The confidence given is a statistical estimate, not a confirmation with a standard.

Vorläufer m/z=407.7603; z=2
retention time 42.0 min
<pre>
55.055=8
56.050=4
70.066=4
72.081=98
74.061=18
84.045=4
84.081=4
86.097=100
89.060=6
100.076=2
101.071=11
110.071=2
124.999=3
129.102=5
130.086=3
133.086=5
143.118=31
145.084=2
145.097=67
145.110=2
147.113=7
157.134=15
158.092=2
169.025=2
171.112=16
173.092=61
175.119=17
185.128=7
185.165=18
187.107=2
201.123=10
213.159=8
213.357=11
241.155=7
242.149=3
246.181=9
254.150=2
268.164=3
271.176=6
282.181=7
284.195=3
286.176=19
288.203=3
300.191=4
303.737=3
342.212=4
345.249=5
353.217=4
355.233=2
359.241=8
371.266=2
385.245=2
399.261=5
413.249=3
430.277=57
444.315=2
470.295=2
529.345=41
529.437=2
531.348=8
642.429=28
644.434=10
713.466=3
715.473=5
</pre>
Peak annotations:
  72.081 immonium V
  74.061 a1
  86.097 immonium L/I
  145.097 a2
  157.134 int. AL-CO
  158.092 y1-NH3
  173.092 b2
  175.119 y1
  185.128 int. AL
  185.165 int. LV-CO
  213.159 int. LV
  242.149 int. VAA
  268.164 b3-H2O
  271.176 y2-NH3
  286.176 b3
  288.203 y2
  342.212 y3-NH3
  355.233 int. ALVA
  359.241 y3
  385.245 b4
  413.249 y4-NH3
  430.277 y4
  529.345 y5
  642.429 y6
  713.466 y7
Hits:
  TALVAALR | very strong
Chemical formula: C36H67N11O10
Monoisotopic mass: 813.5072 Da
Precursor mass error: -1.5 ppm
Backbone bonds with an ion: 7 of 7
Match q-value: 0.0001
Measured neutral mass: 813.506 Da
Further peaks fit a co-eluting peptide: VALSVVVK, charge 2, m/z 407.77; its peaks: y1 147.113, b2 171.112, y2 246.181, b3 284.195, y3 345.249, y4 444.315, b5 470.295, y5 531.348, y6 644.434, y7 715.473

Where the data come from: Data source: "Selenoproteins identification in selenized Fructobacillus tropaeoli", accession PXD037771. Species: Fructobacillus tropaeoli. The study examines how the lactic acid bacterium Fructobacillus tropaeoli CRL 2034 makes selenoproteins. Cells were grown with 0 or 5 ppm selenium, and their cell-free extracts were separated by size-exclusion chromatography with selenium detection by ICP-MS. The main selenium peak was then digested and analysed by shotgun proteomics. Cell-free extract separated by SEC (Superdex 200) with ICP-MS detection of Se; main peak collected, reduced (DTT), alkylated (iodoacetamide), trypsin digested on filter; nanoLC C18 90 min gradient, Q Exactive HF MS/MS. Sample conditions: strain: CRL 2034; material: cell-free extract; medium: MRSf; time: 24 h growth; extract: size-exclusion chromatography selenium peak fraction, trypsin digest. Peptides were generated by digestion with trypsin. Instrument: Q Exactive HF, HCD.